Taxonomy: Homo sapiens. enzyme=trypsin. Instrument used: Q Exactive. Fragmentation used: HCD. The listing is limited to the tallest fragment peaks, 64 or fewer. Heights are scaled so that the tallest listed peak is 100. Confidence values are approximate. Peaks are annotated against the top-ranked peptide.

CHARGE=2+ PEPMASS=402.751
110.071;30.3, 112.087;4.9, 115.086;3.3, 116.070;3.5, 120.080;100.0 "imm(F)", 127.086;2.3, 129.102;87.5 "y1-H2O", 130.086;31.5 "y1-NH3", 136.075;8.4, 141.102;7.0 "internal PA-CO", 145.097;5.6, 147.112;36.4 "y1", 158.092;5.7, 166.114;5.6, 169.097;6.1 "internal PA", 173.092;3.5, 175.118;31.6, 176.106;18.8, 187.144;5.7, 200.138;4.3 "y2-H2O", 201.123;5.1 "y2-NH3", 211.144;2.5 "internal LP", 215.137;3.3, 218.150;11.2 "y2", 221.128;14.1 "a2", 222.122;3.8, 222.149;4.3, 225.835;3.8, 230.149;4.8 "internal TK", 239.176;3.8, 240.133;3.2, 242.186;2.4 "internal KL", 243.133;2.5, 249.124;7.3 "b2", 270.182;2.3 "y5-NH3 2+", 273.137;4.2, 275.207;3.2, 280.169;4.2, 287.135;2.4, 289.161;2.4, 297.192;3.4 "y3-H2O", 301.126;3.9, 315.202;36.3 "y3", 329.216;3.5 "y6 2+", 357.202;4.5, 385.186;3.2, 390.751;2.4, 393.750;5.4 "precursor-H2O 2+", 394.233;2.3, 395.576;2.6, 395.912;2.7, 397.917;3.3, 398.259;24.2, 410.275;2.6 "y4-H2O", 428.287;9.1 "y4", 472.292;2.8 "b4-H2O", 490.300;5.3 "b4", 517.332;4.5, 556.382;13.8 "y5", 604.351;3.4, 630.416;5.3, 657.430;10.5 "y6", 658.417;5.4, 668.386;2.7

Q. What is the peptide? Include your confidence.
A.
- FTKLPAK (confidence 99%)

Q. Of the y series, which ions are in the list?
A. y1, y2, y3, y4, y5 and y6.